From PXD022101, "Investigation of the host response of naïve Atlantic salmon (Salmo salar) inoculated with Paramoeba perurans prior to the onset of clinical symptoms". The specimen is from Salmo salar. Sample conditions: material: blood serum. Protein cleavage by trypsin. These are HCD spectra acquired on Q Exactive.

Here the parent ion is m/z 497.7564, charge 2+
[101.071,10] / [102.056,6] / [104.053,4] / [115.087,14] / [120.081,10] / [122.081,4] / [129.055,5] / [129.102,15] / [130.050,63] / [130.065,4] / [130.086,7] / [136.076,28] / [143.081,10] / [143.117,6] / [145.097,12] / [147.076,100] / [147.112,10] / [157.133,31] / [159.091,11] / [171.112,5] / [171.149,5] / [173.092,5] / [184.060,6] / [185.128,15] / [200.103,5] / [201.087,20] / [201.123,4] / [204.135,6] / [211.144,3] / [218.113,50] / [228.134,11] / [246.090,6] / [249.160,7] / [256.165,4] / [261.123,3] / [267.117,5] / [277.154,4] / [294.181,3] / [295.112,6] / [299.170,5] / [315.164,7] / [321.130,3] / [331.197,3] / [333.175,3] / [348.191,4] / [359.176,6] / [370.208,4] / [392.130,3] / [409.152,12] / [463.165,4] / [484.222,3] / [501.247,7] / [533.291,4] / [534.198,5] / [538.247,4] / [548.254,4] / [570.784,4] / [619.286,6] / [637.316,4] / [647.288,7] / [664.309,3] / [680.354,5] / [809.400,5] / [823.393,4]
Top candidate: AALNMYIAQ
Estimated probability: 0.99
Elemental formula: C44H71N11O13S | Intensity explained: 69% | Cleavages seen: 7 of 8 | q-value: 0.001 | Measured neutral mass: 993.498 Da | Stretches of unproven order: none
Marked peaks:
147.08 → y1
130.05 → y1-NH3
218.11 → y2
157.13 → internal-AL-CO
136.08 → immonium Y
201.09 → y2-NH3
185.13 → internal-AL
115.09 → a2
409.15 → internal-NMY
228.13 → internal-LN
143.08 → b2
101.07 → immonium Q
249.16 → internal-YI-CO
501.25 → b5
647.29 → b6-NH3
295.11 → internal-MY
246.09 → internal-NM
359.18 → internal-LNM
267.12 → internal-MY-CO
299.17 → internal-ALN
200.10 → y2-H2O
370.21 → b4
256.17 → b3
277.15 → internal-YI
104.05 → immonium M
348.19 → internal-YIA
331.20 → y3
484.22 → b5-NH3
664.31 → b6